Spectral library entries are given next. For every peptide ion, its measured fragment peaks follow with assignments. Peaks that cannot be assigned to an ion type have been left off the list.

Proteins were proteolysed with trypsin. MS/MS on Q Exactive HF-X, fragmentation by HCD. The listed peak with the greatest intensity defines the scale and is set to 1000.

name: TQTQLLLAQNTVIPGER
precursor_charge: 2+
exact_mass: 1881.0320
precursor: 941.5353
data:
  - [1652.944, 25, "y15"]
  - [1423.839, 54, "y13"]
  - [1310.763, 164, "y12"]
  - [1294.735, 22, "b12-H2O isotope"]
  - [1293.739, 21, "b12-H2O"]
  - [1197.674, 237, "y11"]
  - [1084.591, 297, "y10"]
  - [1067.565, 23, "y10-NH3"]
  - [1013.552, 164, "y9"]
  - [996.525, 21, "y9-NH3"]
  - [885.494, 88, "y8"]
  - [869.530, 33, "b8"]
  - [798.483, 37, "b7"]
  - [780.474, 40, "b7-H2O"]
  - [771.447, 45, "y7"]
  - [685.399, 69, "b6"]
  - [670.401, 50, "y6"]
  - [667.387, 66, "b6-H2O"]
  - [571.328, 187, "y5"]
  - [555.290, 26, "b5-NH3"]
  - [554.302, 64, "b5-H2O"]
  - [458.242, 1000, "y4"]
  - [456.288, 43, "int. TQLL"]
  - [441.216, 80, "b4-H2O"]
  - [361.191, 21, "y3"]
  - [343.202, 74, "int. TQL"]
  - [331.166, 38, "b3"]
  - [313.156, 29, "b3-H2O"]
  - [230.117, 206, "b2"]
  - [212.106, 24, "b2-H2O"]
  - [201.126, 29, "int. TV"]
  - [175.122, 78, "y1"]
Probability correct: 99%

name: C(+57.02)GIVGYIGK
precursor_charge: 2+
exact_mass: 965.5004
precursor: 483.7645
data:
  - [806.489, 248, "y8"]
  - [749.466, 242, "y7"]
  - [650.305, 46, "b6"]
  - [636.381, 908, "y6"]
  - [632.289, 40, "b6-H2O"]
  - [622.307, 47, "a6"]
  - [537.311, 788, "y5"]
  - [480.289, 103, "y4"]
  - [474.760, 125, "precursor-H2O²⁺"]
  - [462.279, 66, "y4-H2O"]
  - [433.252, 84, "int. IVGY"]
  - [430.215, 37, "b4"]
  - [391.201, 56, "int. GYIG"]
  - [334.181, 52, "int. GYI"]
  - [331.148, 861, "b3"]
  - [320.165, 254, "int. VGY"]
  - [317.223, 378, "y3"]
  - [303.153, 342, "a3"]
  - [270.184, 45, "int. GIV"]
  - [221.096, 53, "int. GY"]
  - [218.063, 1000, "b2"]
  - [204.137, 721, "y2"]
  - [200.052, 39, "b2-H2O"]
  - [190.067, 193, "a2"]
  - [187.111, 61, "y2-NH3"]
  - [186.126, 137, "y2-H2O"]
  - [147.115, 192, "y1"]
  - [136.078, 221, "Y immonium"]
  - [133.045, 363, "a1"]
  - [130.088, 96, "y1-NH3"]
  - [129.104, 234, "y1-H2O"]
Probability correct: 99%

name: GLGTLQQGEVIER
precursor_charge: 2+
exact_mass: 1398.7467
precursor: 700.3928
data:
  - [1229.667, 154, "y11"]
  - [1071.593, 382, "y9"]
  - [958.508, 932, "y8"]
  - [941.484, 253, "y8-NH3"]
  - [830.448, 788, "y7"]
  - [813.424, 160, "y7-NH3"]
  - [702.388, 1000, "y6"]
  - [516.321, 216, "y4"]
  - [442.275, 134, "b5"]
  - [424.262, 284, "b5-H2O"]
  - [417.253, 291, "y3"]
  - [414.278, 180, "a5"]
  - [329.187, 341, "b4"]
  - [311.176, 289, "b4-H2O"]
  - [304.166, 256, "y2"]
  - [228.138, 249, "b3"]
  - [175.121, 351, "y1"]
  - [171.115, 297, "b2"]
  - [143.120, 466, "a2"]
  - [102.057, 150, "E immonium"]
  - [101.073, 181, "Q immonium"]
Probability correct: 99%

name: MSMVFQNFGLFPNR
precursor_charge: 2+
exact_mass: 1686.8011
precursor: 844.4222
data:
  - [1338.715, 208, "y11"]
  - [1239.643, 953, "y10"]
  - [1092.573, 516, "y9"]
  - [1075.555, 160, "y9-NH3"]
  - [964.513, 586, "y8"]
  - [850.470, 312, "y7"]
  - [703.399, 515, "y6"]
  - [646.376, 77, "y5"]
  - [533.291, 529, "y4"]
  - [465.221, 59, "int. SMVF"]
  - [449.194, 184, "b4"]
  - [421.199, 248, "a4"]
  - [390.182, 60, "int. FQN"]
  - [386.220, 1000, "y3"]
  - [369.192, 101, "y3-NH3"]
  - [350.125, 518, "b3"]
  - [332.114, 660, "b3-H2O"]
  - [318.153, 132, "int. SMV"]
  - [276.137, 105, "int. FQ"]
  - [231.121, 78, "int. MV"]
  - [219.083, 323, "b2"]
  - [203.124, 141, "int. MV-CO"]
  - [201.072, 118, "b2-H2O"]
  - [191.087, 87, "a2"]
  - [175.121, 170, "y1"]
  - [120.083, 222, "F immonium"]
  - [104.055, 469, "M immonium"]
Probability correct: 99%

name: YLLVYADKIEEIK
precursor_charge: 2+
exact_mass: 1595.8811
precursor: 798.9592
data:
  - [1337.713, 70, "b11"]
  - [1320.754, 192, "y11"]
  - [1207.676, 267, "y10"]
  - [1108.603, 669, "y9"]
  - [945.538, 267, "y8"]
  - [874.500, 107, "y7"]
  - [759.474, 97, "y6"]
  - [717.423, 83, "y12²⁺"]
  - [660.884, 242, "y11²⁺"]
  - [631.372, 58, "y5"]
  - [604.340, 126, "y10²⁺"]
  - [554.807, 128, "y9²⁺"]
  - [518.288, 63, "y4"]
  - [489.315, 95, "b4"]
  - [461.320, 90, "a4"]
  - [390.245, 593, "b3"]
  - [376.230, 48, "int. LVY"]
  - [371.234, 44, "y3-H2O"]
  - [277.159, 1000, "b2"]
  - [260.201, 183, "y2"]
  - [249.163, 542, "a2"]
  - [227.178, 123, "int. LL"]
  - [213.163, 58, "int. LV"]
  - [199.183, 54, "int. LL-CO"]
  - [185.168, 117, "int. LV-CO"]
  - [147.115, 211, "y1"]
  - [136.078, 285, "Y immonium"]
  - [130.089, 72, "y1-NH3"]
  - [129.104, 145, "y1-H2O"]
Probability correct: 99%